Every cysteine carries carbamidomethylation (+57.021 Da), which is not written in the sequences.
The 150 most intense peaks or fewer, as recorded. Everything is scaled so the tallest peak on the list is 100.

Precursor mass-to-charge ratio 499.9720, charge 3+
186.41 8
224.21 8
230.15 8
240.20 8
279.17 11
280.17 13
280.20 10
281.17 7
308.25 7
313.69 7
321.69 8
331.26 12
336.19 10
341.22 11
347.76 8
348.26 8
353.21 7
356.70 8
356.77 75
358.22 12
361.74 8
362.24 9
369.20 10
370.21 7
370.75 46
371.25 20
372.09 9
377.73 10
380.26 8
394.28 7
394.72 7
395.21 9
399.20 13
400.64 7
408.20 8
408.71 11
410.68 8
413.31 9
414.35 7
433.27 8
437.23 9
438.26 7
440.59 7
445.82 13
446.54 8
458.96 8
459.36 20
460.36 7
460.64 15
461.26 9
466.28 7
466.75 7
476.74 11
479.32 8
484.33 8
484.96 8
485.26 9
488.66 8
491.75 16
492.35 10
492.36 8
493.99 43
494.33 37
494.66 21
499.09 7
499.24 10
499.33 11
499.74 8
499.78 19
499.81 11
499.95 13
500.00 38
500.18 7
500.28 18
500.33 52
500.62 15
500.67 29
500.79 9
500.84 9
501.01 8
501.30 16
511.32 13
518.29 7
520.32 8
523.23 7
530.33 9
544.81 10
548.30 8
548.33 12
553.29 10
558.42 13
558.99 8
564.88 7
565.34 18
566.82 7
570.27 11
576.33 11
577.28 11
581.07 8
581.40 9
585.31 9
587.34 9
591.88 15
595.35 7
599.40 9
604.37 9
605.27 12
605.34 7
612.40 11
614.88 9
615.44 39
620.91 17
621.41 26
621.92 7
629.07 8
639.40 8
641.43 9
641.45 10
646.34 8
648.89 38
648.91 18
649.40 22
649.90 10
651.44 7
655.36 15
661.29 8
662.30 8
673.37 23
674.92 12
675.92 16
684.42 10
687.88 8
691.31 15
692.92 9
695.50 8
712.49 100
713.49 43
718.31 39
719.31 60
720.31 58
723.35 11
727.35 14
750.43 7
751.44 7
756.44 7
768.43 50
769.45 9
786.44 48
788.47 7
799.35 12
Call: EKEKASLPGVKKAL [99%]
Precursor error: +1.0 ppm | Matched intensity: 24% | Cleavages seen: 9 of 13 | Source protein: Elongation factor 1-beta (EEF1B2, P24534) | Residues: 63-76 | Organism: Homo sapiens | Precursor neutral mass: 1496.894 Da | Order taken from the database: E1-K2, E3-K4, A5-S6, A13-L14
Peaks accounted for: y3 (331.26); y7(2+) (356.77); b3-H2O (369.20); y8(2+) (413.31); y4 (459.36); y4+i (460.36); y10(2+) (492.35); precursor-H2O(3+) (493.99); b10(2+) (520.32); y5 (558.42); y6 (615.44); y12(2+) (620.91); b12(2+) (648.89); b6-H2O (655.36); b6 (673.37); y7 (712.49); y7+i (713.49); b7 (786.44)

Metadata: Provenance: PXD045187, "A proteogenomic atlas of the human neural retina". Origin (species): Homo sapiens. Digested with chymotrypsin. Tandem mass spectra were obtained on timsTOF Pro 2. The fragment scans are low resolution (about ±0.5 m/z).